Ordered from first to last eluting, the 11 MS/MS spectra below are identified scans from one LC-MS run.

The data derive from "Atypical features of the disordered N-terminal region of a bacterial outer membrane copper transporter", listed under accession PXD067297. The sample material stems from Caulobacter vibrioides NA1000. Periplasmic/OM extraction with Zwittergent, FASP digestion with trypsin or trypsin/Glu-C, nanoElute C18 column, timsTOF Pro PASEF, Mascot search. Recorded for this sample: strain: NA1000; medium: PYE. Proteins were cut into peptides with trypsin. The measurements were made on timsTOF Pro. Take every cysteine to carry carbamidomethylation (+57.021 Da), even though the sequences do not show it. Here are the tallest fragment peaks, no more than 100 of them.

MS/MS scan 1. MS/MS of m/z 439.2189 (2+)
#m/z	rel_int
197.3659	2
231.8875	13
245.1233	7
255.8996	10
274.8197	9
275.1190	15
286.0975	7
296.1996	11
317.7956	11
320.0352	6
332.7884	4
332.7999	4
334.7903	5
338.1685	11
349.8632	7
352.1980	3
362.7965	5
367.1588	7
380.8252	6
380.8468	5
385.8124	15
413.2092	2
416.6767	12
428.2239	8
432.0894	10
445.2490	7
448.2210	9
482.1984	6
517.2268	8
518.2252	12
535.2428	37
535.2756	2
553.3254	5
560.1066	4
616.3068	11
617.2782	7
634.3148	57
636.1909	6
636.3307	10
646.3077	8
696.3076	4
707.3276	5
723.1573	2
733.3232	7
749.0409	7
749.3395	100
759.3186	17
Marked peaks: 448.2210 y4; 535.2428 y5; 634.3148 y6; 749.3395 y7; 646.3077 b6; 517.2268 y5-18; 518.2252 y5-17; 616.3068 y6-18; 617.2782 y6-17; 413.2092 b4-17
Possible sequences: {"KDVSTDGR": "90%"}
Modified residues: none
Calculated monoisotopic mass: 876.4301 Da
Protein's organism: Caulobacter vibrioides
Neutral mass: 876.423 Da

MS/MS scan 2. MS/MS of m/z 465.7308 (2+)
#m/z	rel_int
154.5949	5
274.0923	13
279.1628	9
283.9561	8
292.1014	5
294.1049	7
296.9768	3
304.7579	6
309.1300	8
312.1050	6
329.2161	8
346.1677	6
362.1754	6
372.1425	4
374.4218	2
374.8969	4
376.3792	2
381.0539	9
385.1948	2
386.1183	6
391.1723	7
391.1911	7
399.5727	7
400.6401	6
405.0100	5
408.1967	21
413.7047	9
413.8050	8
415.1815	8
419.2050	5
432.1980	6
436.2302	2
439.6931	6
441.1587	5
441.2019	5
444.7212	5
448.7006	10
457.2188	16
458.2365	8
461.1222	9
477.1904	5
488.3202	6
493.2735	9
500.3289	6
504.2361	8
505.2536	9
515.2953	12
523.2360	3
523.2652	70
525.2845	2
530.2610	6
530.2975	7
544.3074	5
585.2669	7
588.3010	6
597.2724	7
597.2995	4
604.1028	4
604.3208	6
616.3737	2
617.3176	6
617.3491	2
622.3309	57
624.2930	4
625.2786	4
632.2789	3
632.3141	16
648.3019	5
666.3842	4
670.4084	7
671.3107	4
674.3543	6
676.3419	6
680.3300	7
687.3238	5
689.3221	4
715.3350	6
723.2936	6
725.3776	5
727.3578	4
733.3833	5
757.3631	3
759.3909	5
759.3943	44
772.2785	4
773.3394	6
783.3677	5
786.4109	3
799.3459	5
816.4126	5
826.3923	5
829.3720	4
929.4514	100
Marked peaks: 436.2302 y3; 523.2652 y4; 622.3309 y5; 759.3909 y6; 816.4126 y7; 309.1300 b3; 408.1967 b4; 419.2050 y3-17; 505.2536 y4-18; 604.3208 y5-18; 292.1014 b3-17; 391.1723 b4-17; 624.2930 b6-18; 625.2786 b6-17; 457.2188 precursor-17^2+
Possible sequences: {"NGHVSFNR": "99%"}
Modified residues: none
Calculated monoisotopic mass: 929.4468 Da
Protein's organism: Caulobacter vibrioides
Neutral mass: 929.447 Da

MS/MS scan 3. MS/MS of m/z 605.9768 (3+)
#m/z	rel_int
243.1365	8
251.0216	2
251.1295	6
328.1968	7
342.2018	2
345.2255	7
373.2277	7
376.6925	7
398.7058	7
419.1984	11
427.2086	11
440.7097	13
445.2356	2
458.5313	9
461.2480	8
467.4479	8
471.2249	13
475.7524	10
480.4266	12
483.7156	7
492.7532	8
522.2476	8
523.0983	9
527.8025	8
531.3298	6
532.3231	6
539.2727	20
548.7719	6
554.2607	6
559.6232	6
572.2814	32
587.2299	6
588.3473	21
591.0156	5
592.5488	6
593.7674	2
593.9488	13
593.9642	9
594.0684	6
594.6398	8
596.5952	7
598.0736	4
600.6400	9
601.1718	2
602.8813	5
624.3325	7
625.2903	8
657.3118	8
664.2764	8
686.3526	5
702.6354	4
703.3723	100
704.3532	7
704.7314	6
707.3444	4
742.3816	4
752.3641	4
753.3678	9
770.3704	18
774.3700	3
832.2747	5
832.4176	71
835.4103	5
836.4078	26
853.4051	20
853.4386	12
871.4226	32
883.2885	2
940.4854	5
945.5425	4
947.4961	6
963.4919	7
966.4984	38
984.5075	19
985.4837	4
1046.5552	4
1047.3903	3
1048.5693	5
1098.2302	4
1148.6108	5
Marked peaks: 345.2255 y3; 531.3298 y5; 588.3473 y6; 703.3723 y7; 832.4176 y8; 1046.5552 y10; 471.2249 b5; 572.2814 b6; 770.3704 b8; 871.4226 b9; 984.5075 b10; 492.7532 b10^2+; 328.1968 y3-17; 686.3526 y7-17; 554.2607 b6-18; 752.3641 b8-18; 376.6925 b8-18^2+; 853.4051 b9-18; 427.2086 b9-18^2+; 966.4984 b10-18; 548.7719 b11-17^2+; 742.3816 a8; 657.3118 internal PTTLED
Possible sequences: {"RGAADTPTTLEDGSVAVR": "99%"}
Modified residues: none
Calculated monoisotopic mass: 1814.9123 Da
Protein's organism: Caulobacter vibrioides
Neutral mass: 1814.909 Da

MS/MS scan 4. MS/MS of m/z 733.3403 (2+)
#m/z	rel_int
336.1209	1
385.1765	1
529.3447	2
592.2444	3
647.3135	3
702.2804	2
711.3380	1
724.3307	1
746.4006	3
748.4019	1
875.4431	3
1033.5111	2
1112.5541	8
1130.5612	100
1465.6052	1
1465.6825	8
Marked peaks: 529.3447 y5; 746.4006 y7; 875.4431 y8; 1033.5111 y10; 1130.5612 y11; 647.3135 y12^2+; 336.1209 b3; 1112.5541 y11-18; 702.2804 b7-18; 724.3307 precursor-18^2+; 1465.6825 precursor
Possible sequences: {"DGYPGTEGCVALAR": "90%"}
Modified residues: only the fixed ones
Calculated monoisotopic mass: 1464.6667 Da
Protein's organism: Caulobacter vibrioides
Neutral mass: 1464.666 Da

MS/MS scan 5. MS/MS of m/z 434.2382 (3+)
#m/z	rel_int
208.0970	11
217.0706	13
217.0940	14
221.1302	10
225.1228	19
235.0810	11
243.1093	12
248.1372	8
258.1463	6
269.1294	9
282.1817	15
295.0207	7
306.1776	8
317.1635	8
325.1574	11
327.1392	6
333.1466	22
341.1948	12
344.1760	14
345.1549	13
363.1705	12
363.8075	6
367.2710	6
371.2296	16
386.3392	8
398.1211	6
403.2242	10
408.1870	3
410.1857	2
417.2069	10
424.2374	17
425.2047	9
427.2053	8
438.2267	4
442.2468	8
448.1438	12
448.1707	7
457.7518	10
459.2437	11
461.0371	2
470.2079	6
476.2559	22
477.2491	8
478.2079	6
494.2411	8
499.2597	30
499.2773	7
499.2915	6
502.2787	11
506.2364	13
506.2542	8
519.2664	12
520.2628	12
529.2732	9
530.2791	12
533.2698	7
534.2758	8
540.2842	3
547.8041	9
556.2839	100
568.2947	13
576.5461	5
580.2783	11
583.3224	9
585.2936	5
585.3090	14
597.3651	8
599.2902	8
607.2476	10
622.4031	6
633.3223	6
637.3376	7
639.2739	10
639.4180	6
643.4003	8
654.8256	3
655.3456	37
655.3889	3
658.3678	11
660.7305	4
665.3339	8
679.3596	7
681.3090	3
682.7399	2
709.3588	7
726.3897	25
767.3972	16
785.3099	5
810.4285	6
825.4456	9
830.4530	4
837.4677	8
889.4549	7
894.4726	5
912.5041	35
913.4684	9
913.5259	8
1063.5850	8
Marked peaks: 341.1948 y3; 442.2468 y4; 499.2597 y5; 556.2839 y6; 655.3456 y7; 726.3897 y8; 825.4456 y9; 912.5041 y10; 530.2791 y11^2+; 476.2559 b4; 424.2374 y4-18; 637.3376 y7-18; 709.3588 y8-17; 894.4726 y10-18; 585.3090 y12-18^2+; 225.1228 b2-17; 540.2842 b11-18^2+; 258.1463 internal SVA
Possible sequences: {"LQFSVAVGGTHGK": "99%"}
Modified residues: none
Calculated monoisotopic mass: 1299.6935 Da
Protein's organism: Caulobacter vibrioides
Neutral mass: 1299.693 Da

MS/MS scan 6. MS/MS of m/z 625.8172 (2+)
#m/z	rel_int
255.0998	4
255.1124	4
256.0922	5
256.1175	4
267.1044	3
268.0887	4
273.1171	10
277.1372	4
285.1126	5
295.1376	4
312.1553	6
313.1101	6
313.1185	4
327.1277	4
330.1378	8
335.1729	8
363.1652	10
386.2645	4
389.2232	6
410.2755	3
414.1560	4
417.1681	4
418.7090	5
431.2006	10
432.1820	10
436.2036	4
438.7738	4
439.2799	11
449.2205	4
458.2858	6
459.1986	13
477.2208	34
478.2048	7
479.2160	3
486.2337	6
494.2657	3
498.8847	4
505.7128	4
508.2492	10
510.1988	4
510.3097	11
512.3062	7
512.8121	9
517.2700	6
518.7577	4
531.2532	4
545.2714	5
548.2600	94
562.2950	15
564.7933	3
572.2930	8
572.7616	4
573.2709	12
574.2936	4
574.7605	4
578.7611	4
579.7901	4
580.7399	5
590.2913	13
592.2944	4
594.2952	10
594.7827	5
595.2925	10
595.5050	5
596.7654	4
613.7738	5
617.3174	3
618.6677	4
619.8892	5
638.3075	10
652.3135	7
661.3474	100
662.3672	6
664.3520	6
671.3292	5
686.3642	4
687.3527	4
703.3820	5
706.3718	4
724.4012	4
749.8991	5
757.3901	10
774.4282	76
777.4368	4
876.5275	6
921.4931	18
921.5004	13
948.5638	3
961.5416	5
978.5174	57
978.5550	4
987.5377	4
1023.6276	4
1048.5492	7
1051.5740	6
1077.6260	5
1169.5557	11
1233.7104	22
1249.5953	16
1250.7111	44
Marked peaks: 477.2208 y4; 548.2600 y5; 661.3474 y6; 921.5004 y8; 978.5174 y9; 273.1171 b3; 330.1378 b4; 590.2913 b6; 703.3820 b7; 774.4282 b8; 255.1124 b3-18; 256.0922 b3-17; 313.1101 b4-17; 459.1986 b5-18; 572.2930 b6-18; 573.2709 b6-17; 686.3642 b7-17; 757.3901 b8-17; 562.2950 a6; 617.3174 precursor-17^2+; 363.1652 internal SAGF
Possible sequences: {"NSAGFIIAGMNR": "90%"}
Modified residues: none
Calculated monoisotopic mass: 1249.6237 Da
Protein's organism: Caulobacter vibrioides
Neutral mass: 1249.620 Da

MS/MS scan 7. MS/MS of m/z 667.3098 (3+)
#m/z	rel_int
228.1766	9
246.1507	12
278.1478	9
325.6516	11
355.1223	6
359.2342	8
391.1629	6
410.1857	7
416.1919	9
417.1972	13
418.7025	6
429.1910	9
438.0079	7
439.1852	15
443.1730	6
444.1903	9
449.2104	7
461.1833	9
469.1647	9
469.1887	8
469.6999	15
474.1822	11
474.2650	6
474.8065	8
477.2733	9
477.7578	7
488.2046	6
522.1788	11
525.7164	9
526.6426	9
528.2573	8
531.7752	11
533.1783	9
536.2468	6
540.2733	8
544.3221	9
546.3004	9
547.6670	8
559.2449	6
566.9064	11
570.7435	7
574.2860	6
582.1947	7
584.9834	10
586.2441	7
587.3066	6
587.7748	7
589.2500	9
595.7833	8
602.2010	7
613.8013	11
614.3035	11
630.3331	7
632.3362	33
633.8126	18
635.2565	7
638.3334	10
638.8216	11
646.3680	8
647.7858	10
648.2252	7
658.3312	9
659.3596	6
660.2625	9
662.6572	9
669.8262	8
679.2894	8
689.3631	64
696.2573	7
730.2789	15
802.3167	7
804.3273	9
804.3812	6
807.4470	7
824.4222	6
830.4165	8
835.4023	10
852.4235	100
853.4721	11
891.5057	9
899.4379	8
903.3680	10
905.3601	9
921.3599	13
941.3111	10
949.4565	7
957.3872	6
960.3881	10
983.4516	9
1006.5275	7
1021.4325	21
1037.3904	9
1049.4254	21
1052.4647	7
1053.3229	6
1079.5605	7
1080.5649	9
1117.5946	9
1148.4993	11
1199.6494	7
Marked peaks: 359.2342 y3; 474.2650 y4; 632.3362 y6; 689.3631 y7; 852.4235 y8; 1079.5605 y10; 540.2733 y10^2+; 921.3599 b9; 1049.4254 b10; 1148.4993 b11; 835.4023 y8-17; 595.7833 y11-18^2+; 903.3680 b9-18; 1021.4325 a10; 416.1919 internal TAGW; 1080.5649 y10 iso1
Possible sequences: {"FTAGWDGGEQVYGSADIAR": "90%"}
Modified residues: none
Calculated monoisotopic mass: 1998.9072 Da
Protein's organism: Caulobacter vibrioides
Neutral mass: 1998.908 Da

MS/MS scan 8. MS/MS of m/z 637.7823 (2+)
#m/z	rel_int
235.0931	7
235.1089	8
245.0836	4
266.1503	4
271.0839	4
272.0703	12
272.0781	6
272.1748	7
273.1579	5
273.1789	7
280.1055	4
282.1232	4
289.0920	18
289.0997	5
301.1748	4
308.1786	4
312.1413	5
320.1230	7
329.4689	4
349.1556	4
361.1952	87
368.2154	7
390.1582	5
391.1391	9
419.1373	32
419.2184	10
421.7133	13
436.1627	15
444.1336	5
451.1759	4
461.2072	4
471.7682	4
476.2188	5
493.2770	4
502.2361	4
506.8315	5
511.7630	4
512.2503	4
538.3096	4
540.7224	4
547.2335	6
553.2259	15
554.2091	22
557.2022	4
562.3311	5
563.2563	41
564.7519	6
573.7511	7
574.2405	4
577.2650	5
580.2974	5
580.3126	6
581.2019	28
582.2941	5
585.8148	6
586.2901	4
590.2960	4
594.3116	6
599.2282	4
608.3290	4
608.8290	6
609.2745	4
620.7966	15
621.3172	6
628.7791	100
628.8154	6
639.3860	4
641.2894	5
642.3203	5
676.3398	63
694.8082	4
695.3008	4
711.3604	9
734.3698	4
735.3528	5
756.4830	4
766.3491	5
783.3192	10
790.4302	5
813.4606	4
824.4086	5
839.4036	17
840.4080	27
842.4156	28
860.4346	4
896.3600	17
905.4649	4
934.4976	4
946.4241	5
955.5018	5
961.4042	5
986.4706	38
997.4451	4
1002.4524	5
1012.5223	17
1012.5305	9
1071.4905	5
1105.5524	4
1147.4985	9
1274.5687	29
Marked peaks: 361.1952 y2; 476.2188 y3; 563.2563 y4; 676.3398 y5; 839.4036 y6; 986.4706 y7; 573.7511 y8^2+; 289.0997 b2; 436.1627 b3; 599.2282 b4; 564.7519 y8-18^2+; 271.0839 b2-18; 272.0703 b2-17; 419.1373 b3-17; 896.3600 b7-18; 628.7791 precursor-18^2+
Possible sequences: {"QCFYLSDWR": "99%"}
Modified residues: only the fixed ones
Calculated monoisotopic mass: 1273.5550 Da
Protein's organism: Caulobacter vibrioides
Neutral mass: 1273.550 Da

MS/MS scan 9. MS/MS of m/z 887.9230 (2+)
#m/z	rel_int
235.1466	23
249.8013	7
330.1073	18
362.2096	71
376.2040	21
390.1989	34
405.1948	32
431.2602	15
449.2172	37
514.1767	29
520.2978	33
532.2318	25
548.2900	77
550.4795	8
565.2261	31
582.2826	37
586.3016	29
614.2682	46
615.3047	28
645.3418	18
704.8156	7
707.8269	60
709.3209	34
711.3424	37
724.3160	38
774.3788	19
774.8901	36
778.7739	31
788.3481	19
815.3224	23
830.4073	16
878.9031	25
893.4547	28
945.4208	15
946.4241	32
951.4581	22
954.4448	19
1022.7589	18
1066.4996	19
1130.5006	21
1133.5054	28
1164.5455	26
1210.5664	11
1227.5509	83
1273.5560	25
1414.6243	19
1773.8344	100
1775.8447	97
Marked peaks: 945.4208 y8; 1130.5006 y10; 1227.5509 y11; 362.2096 b3; 548.2900 b4; 645.3418 b5; 1066.4996 y10-64; 235.1466 a2; 878.9031 precursor-18^2+
Possible sequences: {"YVVWPGQACSYM[Oxidation]IGK": "90%"}
Modified residues: oxidation on M12
Calculated monoisotopic mass: 1773.8218 Da
Protein's organism: Caulobacter vibrioides
Neutral mass: 1773.831 Da

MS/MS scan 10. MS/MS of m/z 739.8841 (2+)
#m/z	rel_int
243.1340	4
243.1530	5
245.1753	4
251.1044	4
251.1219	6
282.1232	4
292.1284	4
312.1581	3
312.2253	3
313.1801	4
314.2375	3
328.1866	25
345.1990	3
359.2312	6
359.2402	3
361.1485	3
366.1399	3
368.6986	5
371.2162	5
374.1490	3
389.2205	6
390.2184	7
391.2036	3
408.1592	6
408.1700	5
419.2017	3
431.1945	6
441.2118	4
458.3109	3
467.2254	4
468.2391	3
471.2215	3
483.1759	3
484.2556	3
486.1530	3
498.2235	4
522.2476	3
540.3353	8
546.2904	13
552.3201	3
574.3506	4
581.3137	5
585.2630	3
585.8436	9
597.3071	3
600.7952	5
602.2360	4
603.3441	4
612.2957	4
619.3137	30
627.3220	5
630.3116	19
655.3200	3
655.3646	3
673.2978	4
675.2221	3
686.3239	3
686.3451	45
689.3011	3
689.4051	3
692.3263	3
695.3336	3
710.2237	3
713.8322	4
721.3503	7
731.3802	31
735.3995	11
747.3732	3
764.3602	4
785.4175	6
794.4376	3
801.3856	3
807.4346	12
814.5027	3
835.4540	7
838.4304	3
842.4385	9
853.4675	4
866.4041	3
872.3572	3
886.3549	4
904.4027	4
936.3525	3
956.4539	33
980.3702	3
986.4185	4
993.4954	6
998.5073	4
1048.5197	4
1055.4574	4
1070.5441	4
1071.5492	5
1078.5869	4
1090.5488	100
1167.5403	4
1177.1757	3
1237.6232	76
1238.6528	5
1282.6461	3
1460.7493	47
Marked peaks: 458.3109 y4; 368.6986 y6^2+; 807.4346 y7; 993.4954 y9; 1090.5488 y10; 1237.6232 y11; 619.3137 y11^2+; 389.2205 b3; 655.3200 b6-17; 731.3802 precursor-17^2+; 328.1866 internal DLV; 431.1945 internal FPGE
Possible sequences: {"QIFPGEAYDLVAR": "95%"}
Modified residues: none
Calculated monoisotopic mass: 1477.7565 Da
Protein's organism: Caulobacter vibrioides
Neutral mass: 1477.754 Da

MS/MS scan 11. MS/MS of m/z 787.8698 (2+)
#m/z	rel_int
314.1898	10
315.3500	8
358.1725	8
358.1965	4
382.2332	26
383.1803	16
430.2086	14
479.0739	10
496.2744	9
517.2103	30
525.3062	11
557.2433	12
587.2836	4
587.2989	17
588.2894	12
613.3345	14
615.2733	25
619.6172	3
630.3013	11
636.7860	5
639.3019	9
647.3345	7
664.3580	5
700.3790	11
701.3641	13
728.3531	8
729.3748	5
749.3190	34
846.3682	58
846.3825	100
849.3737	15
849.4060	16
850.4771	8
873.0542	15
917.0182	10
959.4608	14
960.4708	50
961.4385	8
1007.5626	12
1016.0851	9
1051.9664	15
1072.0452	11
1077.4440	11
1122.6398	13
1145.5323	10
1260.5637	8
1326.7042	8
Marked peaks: 749.3190 y6; 846.3825 y7; 959.4608 y8; 1145.5323 y9; 1260.5637 y10; 615.2733 b5; 728.3531 b6; 960.4708 y8 iso1
Possible sequences: {"DVVDWLPDACLDR with an M+1 precursor": "90%"}
Modified residues: only the fixed ones
Calculated monoisotopic mass: 1572.7242 Da
Neutral mass: 1573.725 Da (M+1 peak)